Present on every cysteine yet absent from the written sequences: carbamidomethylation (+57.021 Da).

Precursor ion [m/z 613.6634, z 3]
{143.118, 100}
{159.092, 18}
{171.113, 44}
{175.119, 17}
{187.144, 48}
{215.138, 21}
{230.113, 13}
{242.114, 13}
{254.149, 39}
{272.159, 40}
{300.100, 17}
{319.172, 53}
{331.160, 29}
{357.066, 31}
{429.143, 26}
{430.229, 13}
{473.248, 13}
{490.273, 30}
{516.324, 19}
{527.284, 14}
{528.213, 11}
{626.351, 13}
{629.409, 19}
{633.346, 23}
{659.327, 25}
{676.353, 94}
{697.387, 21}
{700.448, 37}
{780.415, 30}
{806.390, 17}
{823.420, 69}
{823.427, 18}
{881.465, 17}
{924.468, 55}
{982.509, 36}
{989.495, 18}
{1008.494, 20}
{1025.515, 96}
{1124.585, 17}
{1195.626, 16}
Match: GITITSAAVTTFWK(+43.01)GSR
How sure: highly likely, 90%
Formula: C82H131N23O25
Precursor mass error: -0.2 ppm
Backbone bonds with an ion: 11 of 16
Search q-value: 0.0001
Order taken from the database: G1-I2, I4-A7, G15-S16
Ion assignments:
{143.118, 100} a2
{159.092, 18} Imm-W
{171.113, 44} b2
{175.119, 17} y1
{187.144, 48} internal IT-28
{215.138, 21} internal IT
{230.113, 13} internal SAA
{242.114, 13} none
{254.149, 39} b3-18
{272.159, 40} b3
{300.100, 17} none
{319.172, 53} y3
{331.160, 29} internal TSAA
{357.066, 31} none
{429.143, 26} none
{430.229, 13} none
{473.248, 13} y4-17
{490.273, 30} y4
{516.324, 19} none
{527.284, 14} none
{528.213, 11} none
{626.351, 13} b7-18
{629.409, 19} none
{633.346, 23} none
{659.327, 25} y5-17
{676.353, 94} y5
{697.387, 21} b8-18
{700.448, 37} none
{780.415, 30} b15-18(2+)
{806.390, 17} y6-17
{823.420, 69} y6
{823.427, 18} none
{881.465, 17} none
{924.468, 55} y7
{982.509, 36} none
{989.495, 18} none
{1008.494, 20} y8-17
{1025.515, 96} y8
{1124.585, 17} y9
{1195.626, 16} y10

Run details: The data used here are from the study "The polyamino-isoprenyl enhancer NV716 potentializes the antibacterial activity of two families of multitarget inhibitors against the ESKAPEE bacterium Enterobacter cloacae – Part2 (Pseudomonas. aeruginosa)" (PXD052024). The sample derives from Pseudomonas aeruginosa BWHPSA046. Experimental condition: strain: PAO1; material: total cell lysate; extract: streptavidin enrichment of desthiobiotin-clicked proteins. Enzyme: trypsin. The experiment used Q Exactive Plus as its mass spectrometer. Processing: isotope clusters collapsed and converted to charge 1; other peaks left as measured.